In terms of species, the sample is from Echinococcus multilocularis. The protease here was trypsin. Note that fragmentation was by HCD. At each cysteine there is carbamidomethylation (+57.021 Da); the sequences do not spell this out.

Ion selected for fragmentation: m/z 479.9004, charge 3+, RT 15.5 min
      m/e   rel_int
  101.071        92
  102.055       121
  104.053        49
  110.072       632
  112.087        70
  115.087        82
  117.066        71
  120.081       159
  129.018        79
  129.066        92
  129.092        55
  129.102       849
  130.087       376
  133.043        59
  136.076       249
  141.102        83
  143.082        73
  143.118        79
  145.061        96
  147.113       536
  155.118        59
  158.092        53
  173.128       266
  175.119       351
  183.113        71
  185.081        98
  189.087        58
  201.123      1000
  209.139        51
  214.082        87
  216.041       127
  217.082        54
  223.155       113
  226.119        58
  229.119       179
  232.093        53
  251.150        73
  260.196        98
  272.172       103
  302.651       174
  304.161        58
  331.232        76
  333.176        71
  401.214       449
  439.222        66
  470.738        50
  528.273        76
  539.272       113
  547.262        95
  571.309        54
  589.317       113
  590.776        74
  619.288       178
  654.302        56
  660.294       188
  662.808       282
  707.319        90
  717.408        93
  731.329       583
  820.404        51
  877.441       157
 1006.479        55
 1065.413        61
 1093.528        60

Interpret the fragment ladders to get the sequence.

Precursor m/z = 479.9004, charge = 3+, neutral mass = 1436.679 Da.

The y series is read from the C-terminus and starts from water plus a proton (19.018):
y1 147.113: +128.095 = K
y2 260.196: +113.083 = L/I
y3 331.232: +71.036 = A
y5 589.317: +258.085 = tentatively E + E
y6 717.408: +128.091 = K
y7 877.441: +160.033 = C(+57.02)
y8 1006.479: +129.038 = E
y9 1093.528: +87.049 = S
From the final y ion to the full peptide (MH+): 344.16 = a gap, not read here

Putting the steps together: (344.16 Da)SECK(258.085 Da)ALK. This is not a full sequence. Leu and Ile weigh the same, so both are written L.

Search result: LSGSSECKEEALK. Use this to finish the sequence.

LSGS weighs 344.170, for the gap of 344.16.
EE weighs 258.085, for the gap of 258.085.
Peptide mass: 1436.682 Da (calculated).

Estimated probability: 0.99
What each peak is: 147.113 y(1) +K | 260.196 y(2) +L | 331.232 y(3) +A | 589.317 y(5) +EE | 717.408 y(6) +K | 877.441 y(7) +C | 439.222 y(7) 2+ | 1006.479 y(8) +E | 1093.528 y(9) +S | 547.262 y(9) 2+ | 590.776 y(10) 2+ +S | 619.288 y(11) 2+ +G | 662.808 y(12) 2+ +S | 201.123 b(2) +LS | 129.102 y(1)-H2O | 130.087 y(1)-NH3 | 571.309 y(5)-H2O | 654.302 y(12)-NH3 2+ | 183.113 b(2)-H2O | 173.128 a(2) | 214.082 SGS-H2O internal | 232.093 SGS internal | 102.055 E immonium | 133.043 C(cam) immonium